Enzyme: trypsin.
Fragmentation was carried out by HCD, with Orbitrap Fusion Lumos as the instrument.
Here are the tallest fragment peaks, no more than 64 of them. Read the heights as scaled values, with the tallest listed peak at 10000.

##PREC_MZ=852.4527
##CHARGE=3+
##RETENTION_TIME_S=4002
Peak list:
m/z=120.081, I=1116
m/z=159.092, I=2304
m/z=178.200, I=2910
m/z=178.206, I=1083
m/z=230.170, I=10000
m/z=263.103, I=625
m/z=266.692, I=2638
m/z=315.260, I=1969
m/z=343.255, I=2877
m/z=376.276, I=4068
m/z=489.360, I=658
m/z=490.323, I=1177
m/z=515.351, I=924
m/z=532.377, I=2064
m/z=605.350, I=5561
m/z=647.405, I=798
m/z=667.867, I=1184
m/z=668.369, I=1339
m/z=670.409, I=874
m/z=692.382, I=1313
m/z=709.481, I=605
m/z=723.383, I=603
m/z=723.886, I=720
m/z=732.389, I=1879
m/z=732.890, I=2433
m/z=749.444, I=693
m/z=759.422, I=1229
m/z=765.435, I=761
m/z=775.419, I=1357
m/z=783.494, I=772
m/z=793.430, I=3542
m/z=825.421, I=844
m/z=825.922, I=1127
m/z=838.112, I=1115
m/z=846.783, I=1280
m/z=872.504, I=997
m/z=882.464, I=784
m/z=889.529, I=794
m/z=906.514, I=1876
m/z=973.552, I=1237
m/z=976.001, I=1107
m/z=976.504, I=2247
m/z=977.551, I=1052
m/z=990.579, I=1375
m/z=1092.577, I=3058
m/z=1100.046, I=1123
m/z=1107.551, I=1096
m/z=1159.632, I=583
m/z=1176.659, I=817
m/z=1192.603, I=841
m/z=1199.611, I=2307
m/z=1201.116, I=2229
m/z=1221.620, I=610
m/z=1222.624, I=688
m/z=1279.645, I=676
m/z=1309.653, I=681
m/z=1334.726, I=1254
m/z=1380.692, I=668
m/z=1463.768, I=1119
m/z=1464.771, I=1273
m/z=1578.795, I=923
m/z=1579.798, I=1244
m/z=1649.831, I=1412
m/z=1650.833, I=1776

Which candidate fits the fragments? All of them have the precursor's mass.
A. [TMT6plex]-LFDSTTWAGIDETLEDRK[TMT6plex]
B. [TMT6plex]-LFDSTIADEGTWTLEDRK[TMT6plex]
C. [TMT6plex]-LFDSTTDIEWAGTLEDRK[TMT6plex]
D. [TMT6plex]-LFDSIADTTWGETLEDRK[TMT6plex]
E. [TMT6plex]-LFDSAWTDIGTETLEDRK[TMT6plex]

B, sequence [TMT6plex]-LFDSTIADEGTWTLEDRK[TMT6plex]. b and y ion matches: 12 for A, 24 for B, 12 for C, 15 for D and 11 for E.

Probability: 0.99
Labelled peaks: 120.081 (imm(F)), 159.092 (imm(W)), 230.170 (whole tag), 263.103 (internal-FD), 266.692 (y2(2+)), 315.260 (a1), 343.255 (b1), 376.276 (y1), 490.323 (b2), 515.351 (y2-NH3), 532.377 (y2), 605.350 (b3), 647.405 (y3), 667.867 (y9(2+)), 668.369 (y9(2+) M+1), 692.382 (b4), 723.383 (y10-H2O(2+)), 723.886 (y10-H2O(2+) M+1), 732.389 (y10(2+)), 732.890 (y10(2+) M+1), 759.422 (y4-NH3), 765.435 (a5), 775.419 (b5-H2O), 793.430 (b5), 825.421 (y12(2+)), 825.922 (y12(2+) M+1), 846.783 (precursor-NH3(3+)), 872.504 (y5-NH3), 889.529 (y5), 906.514 (b6), 973.552 (y6-NH3), 976.001 (y15(2+)), 976.504 (y15(2+) M+1), 977.551 (b7), 990.579 (y6), 1092.577 (b8), 1159.632 (y7-NH3), 1176.659 (y7), 1221.620 (b9), 1222.624 (b9 M+1), 1334.726 (y9), 1463.768 (y10), 1464.771 (y10 M+1), 1578.795 (y11), 1579.798 (y11 M+1), 1649.831 (y12), 1650.833 (y12 M+1)